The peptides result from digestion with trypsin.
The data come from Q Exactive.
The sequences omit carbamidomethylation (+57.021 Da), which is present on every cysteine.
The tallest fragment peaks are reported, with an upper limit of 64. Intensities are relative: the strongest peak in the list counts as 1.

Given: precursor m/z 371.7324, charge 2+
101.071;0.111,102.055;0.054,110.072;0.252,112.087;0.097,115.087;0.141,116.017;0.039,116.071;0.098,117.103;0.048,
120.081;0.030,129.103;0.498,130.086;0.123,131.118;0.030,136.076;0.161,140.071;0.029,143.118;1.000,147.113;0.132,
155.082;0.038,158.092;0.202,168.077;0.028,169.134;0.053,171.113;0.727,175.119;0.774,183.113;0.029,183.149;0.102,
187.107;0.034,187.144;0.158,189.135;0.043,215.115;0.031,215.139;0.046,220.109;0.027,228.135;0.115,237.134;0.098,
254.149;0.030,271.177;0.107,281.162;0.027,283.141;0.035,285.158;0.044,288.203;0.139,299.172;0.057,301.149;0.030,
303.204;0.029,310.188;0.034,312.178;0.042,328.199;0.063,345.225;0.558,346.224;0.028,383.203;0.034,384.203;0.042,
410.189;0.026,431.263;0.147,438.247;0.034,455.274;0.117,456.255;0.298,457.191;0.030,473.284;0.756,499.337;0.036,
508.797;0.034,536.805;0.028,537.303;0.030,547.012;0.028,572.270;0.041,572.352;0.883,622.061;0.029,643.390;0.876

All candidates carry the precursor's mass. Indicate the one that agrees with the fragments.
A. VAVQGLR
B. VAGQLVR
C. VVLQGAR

(A)
Matched b and y ions by option: 7 for A, 5 for B and 2 for C.

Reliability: 0.99
What each peak is: 143.118 (a2), 572.352 (y5), 643.390 (y6), 175.119 (y1), 473.284 (y4), 171.113 (b2), 345.225 (y3), 456.255 (y4-NH3), 158.092 (y1-NH3), 288.203 (y2), 455.274 (y4-H2O), 228.135 (VQ internal), 101.071 (imm Q), 271.177 (y2-NH3), 112.087 (imm R-NH3), 328.199 (y3-NH3), 299.172 (AVQ internal), 285.158 (VQG internal)